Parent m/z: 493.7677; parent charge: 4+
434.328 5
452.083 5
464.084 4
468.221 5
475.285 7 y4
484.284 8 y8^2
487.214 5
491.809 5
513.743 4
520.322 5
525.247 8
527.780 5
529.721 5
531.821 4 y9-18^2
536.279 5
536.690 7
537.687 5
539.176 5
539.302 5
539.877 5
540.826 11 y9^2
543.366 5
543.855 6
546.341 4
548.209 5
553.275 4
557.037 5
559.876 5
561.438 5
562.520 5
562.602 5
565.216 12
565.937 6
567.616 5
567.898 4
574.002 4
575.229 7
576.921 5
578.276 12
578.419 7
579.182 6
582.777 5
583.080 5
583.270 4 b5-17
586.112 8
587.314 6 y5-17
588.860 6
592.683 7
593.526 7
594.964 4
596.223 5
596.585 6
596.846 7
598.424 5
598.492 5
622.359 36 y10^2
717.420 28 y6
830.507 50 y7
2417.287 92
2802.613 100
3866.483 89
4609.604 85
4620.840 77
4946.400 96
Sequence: NKDLEEYLHLLEEAKK
Chance of being right: 90%
Theoretical neutral mass: 1971.0313 Da
Matched intensity: 16%
Cleavages seen: 6 of 15
Taxon: Clostridioides difficile
Precursor neutral mass: 1971.042 Da
Order not shown by the fragments: N1-E6, L11-E12, E13-K16

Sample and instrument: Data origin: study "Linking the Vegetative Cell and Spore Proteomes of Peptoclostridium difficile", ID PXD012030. The sample derives from Clostridioides difficile 630. Bead-beating lysis, reduction/alkylation, Lys-C/trypsin digestion, C18 desalting, ZIC-HILIC fractionation into 10 fractions; nanoLC C18 (120 min gradient) on Apex Ultra 7 T FT-ICR, data-dependent MS/MS; 15N metabolic labelling of vegetative cells. Sample details: strain: 630; method: 15N metabolic labelling; ZIC-HILIC fractionation; nanoLC FT-ICR MS/MS. enzyme=trypsin.